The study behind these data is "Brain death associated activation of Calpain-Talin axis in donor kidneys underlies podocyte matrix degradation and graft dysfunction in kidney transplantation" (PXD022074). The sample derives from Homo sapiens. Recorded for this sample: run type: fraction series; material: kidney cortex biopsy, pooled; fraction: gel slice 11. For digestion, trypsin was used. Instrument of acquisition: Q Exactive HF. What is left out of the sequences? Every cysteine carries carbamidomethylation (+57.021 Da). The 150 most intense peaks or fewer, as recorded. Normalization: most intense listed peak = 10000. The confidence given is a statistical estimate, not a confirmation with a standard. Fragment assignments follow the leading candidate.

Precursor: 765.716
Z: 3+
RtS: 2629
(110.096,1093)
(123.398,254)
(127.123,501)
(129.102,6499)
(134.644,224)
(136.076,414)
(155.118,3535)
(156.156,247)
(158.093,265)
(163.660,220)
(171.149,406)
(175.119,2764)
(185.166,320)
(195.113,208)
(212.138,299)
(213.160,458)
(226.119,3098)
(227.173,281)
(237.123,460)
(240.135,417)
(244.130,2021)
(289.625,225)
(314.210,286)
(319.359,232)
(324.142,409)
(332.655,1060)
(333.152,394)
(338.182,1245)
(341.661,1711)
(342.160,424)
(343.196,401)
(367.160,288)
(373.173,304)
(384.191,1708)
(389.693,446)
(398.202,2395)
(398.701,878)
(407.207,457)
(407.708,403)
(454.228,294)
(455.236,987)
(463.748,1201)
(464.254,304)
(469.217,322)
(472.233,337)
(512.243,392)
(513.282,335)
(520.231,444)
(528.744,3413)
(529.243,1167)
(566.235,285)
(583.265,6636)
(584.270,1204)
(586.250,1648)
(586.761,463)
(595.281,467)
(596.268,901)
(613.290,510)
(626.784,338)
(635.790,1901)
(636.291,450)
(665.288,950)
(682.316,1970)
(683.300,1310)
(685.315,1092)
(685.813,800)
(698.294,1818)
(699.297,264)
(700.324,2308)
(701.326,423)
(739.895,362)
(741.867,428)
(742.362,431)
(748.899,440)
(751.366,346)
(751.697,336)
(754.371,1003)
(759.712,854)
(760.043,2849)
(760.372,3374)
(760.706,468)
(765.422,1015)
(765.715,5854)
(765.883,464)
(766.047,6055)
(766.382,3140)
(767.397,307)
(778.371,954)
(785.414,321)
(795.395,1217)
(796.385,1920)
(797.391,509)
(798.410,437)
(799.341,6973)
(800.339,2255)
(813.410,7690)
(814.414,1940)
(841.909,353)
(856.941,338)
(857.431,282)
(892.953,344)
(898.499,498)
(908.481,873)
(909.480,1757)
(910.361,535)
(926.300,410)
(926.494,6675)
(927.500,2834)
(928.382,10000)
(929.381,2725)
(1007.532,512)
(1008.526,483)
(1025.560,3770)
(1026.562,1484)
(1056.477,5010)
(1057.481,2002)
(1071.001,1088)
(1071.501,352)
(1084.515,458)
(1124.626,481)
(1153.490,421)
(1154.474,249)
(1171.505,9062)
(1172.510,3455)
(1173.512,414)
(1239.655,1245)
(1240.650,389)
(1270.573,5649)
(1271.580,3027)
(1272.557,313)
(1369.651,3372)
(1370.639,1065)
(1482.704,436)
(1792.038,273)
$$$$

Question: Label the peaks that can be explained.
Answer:
ion	m/z
y1 +R	175.12
y2 +Y	338.18
y3 +M	469.22
y4 +N	583.27
y5 +D	698.29
y6 +T	799.34
y7 +E	928.38
y8 +K	1056.48
y8 2+	528.74
y9 +D	1171.51
y9 2+	586.25
y10 +V	1270.57
y10 2+	635.79
y11 +V	1369.65
y11 2+	685.32
y12 +L	1482.70
y12 2+	741.87
y13 2+ +L	798.41
y14 2+ +S	841.91
y19 2+	1071.00
b1 +[Delta:H(2)C(2)]-K	155.12
b2 +G	212.14
b4 +GD	384.19
b5 +Q	512.24
b6 +T	613.29
b7 +S	700.32
b8 +L	813.41
b8 2+	407.21
b9 +L	926.49
b9 2+	463.75
b10 +V	1025.56
b10 2+	513.28
b11 +V	1124.63
b12 +D	1239.66
b14 2+ +KE	748.90
b16 2+ +TD	856.94
y1-NH3	158.09
y4-NH3	566.24
y7-H2O	910.36
y8-NH3 2+	520.23
y9-H2O	1153.49
y9-NH3	1154.47
y10-H2O 2+	626.78
b2-NH3	195.11
b4-NH3	367.16
b6-H2O	595.28
b6-NH3	596.27
b7-H2O	682.32
b7-NH3	683.30
b7-H2O 2+	341.66
b8-H2O	795.40
b8-NH3	796.39
b8-H2O 2+	398.20
b9-H2O	908.48
b9-NH3	909.48
b9-NH3 2+	455.24
b10-H2O	1007.53
b14-H2O 2+	739.90
a1	127.12
a8	785.41
a9	898.50
precursor-H2O 3+	759.71
precursor-NH3 3+	760.04
precursor 3+	765.72
int. LV-CO	185.17
int. LV	213.16
int. LL	227.17
int. DK	244.13
int. SLL	314.21
int. VDK	343.20
int. DKE	373.17
imm(Y)	136.08
b7-H2O 2+ isotope	342.16
b8-H2O 2+ isotope	398.70
b8 2+ isotope	407.71
b9 2+ isotope	464.25
y8 2+ isotope	529.24
y4 isotope	584.27
y10 2+ isotope	636.29
y11 2+ isotope	685.81
y5 isotope	699.30
b7 isotope	701.33
y12 2+ isotope	742.36
precursor-NH3 3+ isotope	760.37
precursor-NH3 3+ 2nd isotope	760.71
precursor 3+ isotope	766.05
precursor 3+ 2nd isotope	766.38
b8-NH3 isotope	797.39
y6 isotope	800.34
b8 isotope	814.41
b9 isotope	927.50
y7 isotope	929.38
b10 isotope	1026.56
y8 isotope	1057.48
y19 2+ isotope	1071.50
y9 isotope	1172.51
y9 2nd isotope	1173.51
b12 isotope	1240.65
y10 isotope	1271.58

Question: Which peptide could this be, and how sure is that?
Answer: [Delta:H(2)C(2)]-KGGDQTSLLVVDKETDNMYR
Probability correct: 0.85
Close rivals: n/a